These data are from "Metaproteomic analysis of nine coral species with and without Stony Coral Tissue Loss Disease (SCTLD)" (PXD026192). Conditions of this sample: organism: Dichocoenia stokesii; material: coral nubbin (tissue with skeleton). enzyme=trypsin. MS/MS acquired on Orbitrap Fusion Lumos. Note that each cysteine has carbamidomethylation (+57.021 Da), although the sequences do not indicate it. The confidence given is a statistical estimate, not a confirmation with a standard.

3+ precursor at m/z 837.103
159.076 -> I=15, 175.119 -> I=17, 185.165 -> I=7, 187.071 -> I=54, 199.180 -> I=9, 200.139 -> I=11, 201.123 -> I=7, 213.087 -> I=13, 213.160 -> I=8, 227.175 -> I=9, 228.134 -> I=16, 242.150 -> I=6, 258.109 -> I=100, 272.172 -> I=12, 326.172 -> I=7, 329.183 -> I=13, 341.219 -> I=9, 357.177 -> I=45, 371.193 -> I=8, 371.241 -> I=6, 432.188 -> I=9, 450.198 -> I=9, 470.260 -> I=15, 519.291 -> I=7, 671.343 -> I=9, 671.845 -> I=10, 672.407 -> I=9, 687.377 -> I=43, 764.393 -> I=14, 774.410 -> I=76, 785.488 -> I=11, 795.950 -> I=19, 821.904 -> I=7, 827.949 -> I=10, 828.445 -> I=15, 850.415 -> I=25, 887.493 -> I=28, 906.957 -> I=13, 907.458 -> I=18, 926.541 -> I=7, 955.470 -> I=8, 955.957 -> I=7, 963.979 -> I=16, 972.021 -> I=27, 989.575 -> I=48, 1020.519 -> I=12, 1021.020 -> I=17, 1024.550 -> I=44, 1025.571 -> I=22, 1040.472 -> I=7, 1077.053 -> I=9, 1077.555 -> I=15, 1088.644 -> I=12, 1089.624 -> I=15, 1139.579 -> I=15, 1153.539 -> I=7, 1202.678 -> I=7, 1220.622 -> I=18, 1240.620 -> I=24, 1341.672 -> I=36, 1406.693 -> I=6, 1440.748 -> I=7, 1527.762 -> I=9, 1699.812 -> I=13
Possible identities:
* DAAVLLNLGDSVTTDHISPAGSISR [99%]
Theoretical neutral mass: 2508.2820 Da | Bonds covered: 19 of 24 | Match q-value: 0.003 | Measured neutral mass: 2508.287 Da | Specificity: one end was not made by the enzyme
Assigned peaks: a(2) (159.076), y(1) (175.119), internal-VL-28 (185.165), b(2) (187.071), internal-LL-28 (199.180), internal-LN-28 (200.139), internal-VT (201.123), internal-VL (213.160), internal-LL (227.175), internal-LN (228.134), internal-AAV (242.150), b(3) (258.109), a(4) (329.183), internal-LLN (341.219), b(4) (357.177), b(5) (470.260), y(5) (519.291), y(13)(2+) (671.343), y(13)(2+) M+1 (671.845), y(7) (687.377), y(15)(2+) (764.393), y(8) (774.410), y(16)(2+) (821.904), y(17)(2+) (850.415), y(9) (887.493), y(18)(2+) (906.957), y(18)(2+) M+1 (907.458), y(19)-17(2+) (955.470), y(19)(2+) (963.979), y(20)(2+) (1020.519), y(20)(2+) M+1 (1021.020), y(10) (1024.550), y(21)(2+) (1077.053), y(21)(2+) M+1 (1077.555), y(11) (1139.579), y(12) (1240.620), y(13) (1341.672), y(14) (1440.748), y(15) (1527.762), y(17) (1699.812)